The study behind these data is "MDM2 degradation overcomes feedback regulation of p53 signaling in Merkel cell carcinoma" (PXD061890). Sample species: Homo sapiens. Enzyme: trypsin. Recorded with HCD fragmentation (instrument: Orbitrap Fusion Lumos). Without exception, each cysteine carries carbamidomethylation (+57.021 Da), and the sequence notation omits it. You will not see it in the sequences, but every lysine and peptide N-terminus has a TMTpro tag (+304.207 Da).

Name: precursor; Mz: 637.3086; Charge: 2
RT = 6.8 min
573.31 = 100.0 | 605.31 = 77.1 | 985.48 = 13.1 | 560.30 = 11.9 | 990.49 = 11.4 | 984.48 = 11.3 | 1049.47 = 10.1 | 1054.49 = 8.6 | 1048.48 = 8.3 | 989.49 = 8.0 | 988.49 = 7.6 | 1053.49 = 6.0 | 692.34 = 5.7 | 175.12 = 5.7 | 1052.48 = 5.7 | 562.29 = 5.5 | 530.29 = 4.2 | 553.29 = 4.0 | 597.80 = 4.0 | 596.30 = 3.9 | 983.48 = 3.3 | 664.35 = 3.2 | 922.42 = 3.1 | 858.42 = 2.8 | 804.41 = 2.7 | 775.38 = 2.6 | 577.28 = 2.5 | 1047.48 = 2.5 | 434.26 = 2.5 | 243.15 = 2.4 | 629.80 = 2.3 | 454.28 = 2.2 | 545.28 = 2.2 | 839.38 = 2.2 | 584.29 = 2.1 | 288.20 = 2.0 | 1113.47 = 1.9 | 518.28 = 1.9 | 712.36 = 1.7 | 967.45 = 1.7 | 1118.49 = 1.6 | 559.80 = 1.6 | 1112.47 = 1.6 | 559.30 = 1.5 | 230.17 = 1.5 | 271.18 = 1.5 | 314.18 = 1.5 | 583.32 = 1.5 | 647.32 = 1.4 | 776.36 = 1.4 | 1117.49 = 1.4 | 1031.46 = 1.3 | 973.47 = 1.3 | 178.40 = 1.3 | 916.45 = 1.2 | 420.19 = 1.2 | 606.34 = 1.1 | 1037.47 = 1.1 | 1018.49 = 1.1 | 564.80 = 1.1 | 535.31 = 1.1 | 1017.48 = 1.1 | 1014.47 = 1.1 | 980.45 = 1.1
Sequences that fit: {"EEEM[Oxidation]M[Oxidation]IR": 0.90}
Monoisotopic mass: 1272.6015 Da
Precursor error: +0.9 ppm
Bonds covered: 5 of 6
Organism: Homo sapiens
Measured neutral mass: 1272.603 Da
Residues the ladder does not order: none
Peak annotations:
- y(1), 175.12
- y(2)-17, 271.18
- y(2), 288.20
- b(1), 434.26
- y(4)-64, 518.28
- a(2), 535.31
- precursor-64^2, 605.31
- y(5)-64, 647.32
- a(3), 664.35
- b(3), 692.34
- b(4)-64, 775.38
- y(6)-64, 776.36
- b(4), 839.38
- b(5)-64, 922.42